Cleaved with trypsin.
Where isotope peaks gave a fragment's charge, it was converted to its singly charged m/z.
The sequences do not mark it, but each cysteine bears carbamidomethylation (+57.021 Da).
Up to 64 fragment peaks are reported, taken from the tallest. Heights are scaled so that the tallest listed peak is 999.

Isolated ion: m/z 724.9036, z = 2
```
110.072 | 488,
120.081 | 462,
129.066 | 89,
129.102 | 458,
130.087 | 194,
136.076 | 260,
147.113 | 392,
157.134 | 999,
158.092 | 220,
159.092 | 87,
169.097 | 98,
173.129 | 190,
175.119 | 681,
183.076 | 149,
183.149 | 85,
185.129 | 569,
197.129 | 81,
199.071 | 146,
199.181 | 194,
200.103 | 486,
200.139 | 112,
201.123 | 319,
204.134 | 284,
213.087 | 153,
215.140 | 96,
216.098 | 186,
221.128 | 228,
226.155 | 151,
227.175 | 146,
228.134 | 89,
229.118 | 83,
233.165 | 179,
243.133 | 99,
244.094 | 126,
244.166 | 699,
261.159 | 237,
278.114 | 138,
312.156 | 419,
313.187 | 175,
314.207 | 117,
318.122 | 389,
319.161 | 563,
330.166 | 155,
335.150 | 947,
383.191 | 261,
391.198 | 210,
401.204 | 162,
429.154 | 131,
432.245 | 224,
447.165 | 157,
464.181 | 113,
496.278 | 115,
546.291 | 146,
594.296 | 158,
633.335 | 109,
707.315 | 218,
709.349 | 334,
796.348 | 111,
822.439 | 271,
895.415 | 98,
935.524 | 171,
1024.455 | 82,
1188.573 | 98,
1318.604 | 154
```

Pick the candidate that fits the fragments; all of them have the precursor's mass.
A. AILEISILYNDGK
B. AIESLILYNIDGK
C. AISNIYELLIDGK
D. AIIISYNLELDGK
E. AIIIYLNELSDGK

B, which is AIESLILYNIDGK. Matched fragment ions of the b and y series: 6 for A, 10 for B, 5 for C, 5 for D and 4 for E.

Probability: 99%
Assignments: a2+ = 157.134; b2+ = 185.129; y3+ = 319.161; y1-H2O+ = 129.102; int(IES-H2O) = 312.156; y1+ = 147.113; y6+ = 709.349; y2+ = 204.134; y7+ = 822.439; b4-H2O+ = 383.191; imm(Y) = 136.076; y4+ = 432.245; int(LYN) = 391.198; y1-NH3+ = 130.087; y8+ = 935.524; b4+ = 401.204; int(IES) = 330.166; y5+ = 546.291; int(SLI) = 314.207; b5-H2O+ = 496.278